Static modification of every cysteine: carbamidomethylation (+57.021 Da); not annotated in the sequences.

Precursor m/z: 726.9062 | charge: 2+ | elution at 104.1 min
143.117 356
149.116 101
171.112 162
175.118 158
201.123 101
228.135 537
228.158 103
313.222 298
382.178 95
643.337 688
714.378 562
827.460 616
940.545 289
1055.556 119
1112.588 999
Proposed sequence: LGGIGDLLAPEIER
ID confidence: very strong
Other possibilities: nothing close
PTMs: none | Bond coverage: 9 of 13
Peak identities:
175.12,y1
643.34,y5
714.38,y6
827.46,y7
940.55,y8
1055.56,y9
1112.59,y10
171.11,b2
228.14,b3
143.12,a2

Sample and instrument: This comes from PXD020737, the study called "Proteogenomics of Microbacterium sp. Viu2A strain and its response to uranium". Sampled organism(s): Microbacterium sp. Enzyme used for proteolysis: trypsin. Run on Q Exactive HF.